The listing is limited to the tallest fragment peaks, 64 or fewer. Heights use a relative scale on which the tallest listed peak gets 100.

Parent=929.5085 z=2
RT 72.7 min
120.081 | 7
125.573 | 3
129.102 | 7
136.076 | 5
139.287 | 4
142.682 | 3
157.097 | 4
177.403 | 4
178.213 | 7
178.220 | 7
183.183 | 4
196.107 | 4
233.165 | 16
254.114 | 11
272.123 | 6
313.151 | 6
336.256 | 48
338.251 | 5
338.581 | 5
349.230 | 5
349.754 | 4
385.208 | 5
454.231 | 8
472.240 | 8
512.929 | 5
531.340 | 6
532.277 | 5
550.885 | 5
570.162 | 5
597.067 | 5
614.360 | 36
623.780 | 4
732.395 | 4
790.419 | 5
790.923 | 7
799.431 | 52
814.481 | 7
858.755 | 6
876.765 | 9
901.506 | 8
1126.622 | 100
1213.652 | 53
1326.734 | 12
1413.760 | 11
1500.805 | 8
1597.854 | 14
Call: FLPSSLSPQSSLPASRAL [0.99]
Elemental formula: C83H136N22O26 | Calculated mass: 1856.9996 Da | Precursor error: +1.5 ppm | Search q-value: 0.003 | Taxon: Homo sapiens | Observed mass: 1857.002 Da | Order not shown by the fragments: F1-L2, P8-Q9, S11-L12, P13-L18
Interpreted peaks: y6 = 614.360, y8 = 814.481, y9 = 901.506, y11 = 1126.622, y12 = 1213.652, y13 = 1326.734, y14 = 1413.760, y15 = 1500.805, y16 = 1597.854, y16^2 = 799.431, b5 = 532.277, b7 = 732.395, y16-H2O^2 = 790.419, y16-NH3^2 = 790.923, a2 = 233.165, int. PSS-H2O = 254.114, int. PSS = 272.123, int. SPQ = 313.151, int. LPSS = 385.208, int. PSSLS = 472.240, imm. F = 120.081

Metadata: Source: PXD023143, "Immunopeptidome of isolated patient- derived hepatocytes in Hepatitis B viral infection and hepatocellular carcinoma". The analysed material came from Homo sapiens. Conditions of this sample: extract: HLA-I bound peptides (immunoprecipitation). The analysis was done without digesting the sample with a protease. Fragmentation was carried out by HCD, with Orbitrap Fusion Lumos as the instrument.